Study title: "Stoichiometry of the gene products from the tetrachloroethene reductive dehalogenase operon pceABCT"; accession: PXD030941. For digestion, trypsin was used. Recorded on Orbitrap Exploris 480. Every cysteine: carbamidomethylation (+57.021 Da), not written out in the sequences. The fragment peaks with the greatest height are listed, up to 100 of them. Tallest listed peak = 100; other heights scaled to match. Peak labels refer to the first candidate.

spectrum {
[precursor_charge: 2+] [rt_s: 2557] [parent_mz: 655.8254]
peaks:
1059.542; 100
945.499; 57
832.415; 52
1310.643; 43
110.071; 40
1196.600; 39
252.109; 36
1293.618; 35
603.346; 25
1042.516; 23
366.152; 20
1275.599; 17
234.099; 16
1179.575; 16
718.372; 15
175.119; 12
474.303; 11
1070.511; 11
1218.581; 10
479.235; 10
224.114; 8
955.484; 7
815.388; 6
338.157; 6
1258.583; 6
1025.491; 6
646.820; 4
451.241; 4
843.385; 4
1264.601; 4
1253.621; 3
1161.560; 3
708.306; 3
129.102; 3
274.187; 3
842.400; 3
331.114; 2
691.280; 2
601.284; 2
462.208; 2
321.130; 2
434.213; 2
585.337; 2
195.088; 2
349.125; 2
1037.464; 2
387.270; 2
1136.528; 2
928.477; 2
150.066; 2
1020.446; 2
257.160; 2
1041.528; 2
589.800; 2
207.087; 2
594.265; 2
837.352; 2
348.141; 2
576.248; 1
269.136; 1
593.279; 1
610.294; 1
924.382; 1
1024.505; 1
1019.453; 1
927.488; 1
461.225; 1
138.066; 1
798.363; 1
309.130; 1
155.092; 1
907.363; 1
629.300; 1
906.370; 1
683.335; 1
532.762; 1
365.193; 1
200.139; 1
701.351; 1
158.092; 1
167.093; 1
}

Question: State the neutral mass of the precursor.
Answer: Neutral mass = 2 × (m/z − 1.00728) = 1309.636 Da.

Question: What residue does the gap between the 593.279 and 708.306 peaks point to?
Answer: Observed difference: 115.027. Matching residue: aspartate (D). Residue mass: 115.027.

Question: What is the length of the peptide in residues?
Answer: It contains 12 residues.

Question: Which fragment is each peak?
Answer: 175.119 y1 +R, 274.187 y2 +V, 387.270 y3 +L, 474.303 y4 +S, 603.346 y5 +E, 718.372 y6 +D, 832.415 y7 +N, 945.499 y8 +L, 1059.542 y9 +N, 1196.600 y10 +H, 1253.621 y11 +G, 252.109 b3 +GGH, 366.152 b4 +N, 479.235 b5 +L, 593.279 b6 +N, 708.306 b7 +D, 837.352 b8 +E, 924.382 b9 +S, 1037.464 b10 +L, 1136.528 b11 +V, 158.092 y1-NH3, 257.160 y2-NH3, 585.337 y5-H2O, 701.351 y6-NH3, 815.388 y7-NH3, 927.488 y8-H2O, 928.477 y8-NH3, 1041.528 y9-H2O, 1042.516 y9-NH3, 1179.575 y10-NH3, 589.800 y10-H2O^2, 234.099 b3-H2O, 348.141 b4-H2O, 349.125 b4-NH3, 461.225 b5-H2O, 462.208 b5-NH3, 576.248 b6-NH3, 691.280 b7-NH3, 906.370 b9-H2O, 1019.453 b10-H2O, 1020.446 b10-NH3, 224.114 a3, 338.157 a4, 451.241 a5, 646.820 prec-H2O^2, 1310.643 prec, 167.093 GH-CO internal, 195.088 GH internal, 309.130 GHN internal, 365.193 HNL internal, 110.071 imm H

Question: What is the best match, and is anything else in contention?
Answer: GGHNLNDESLVR
Confidence: 99%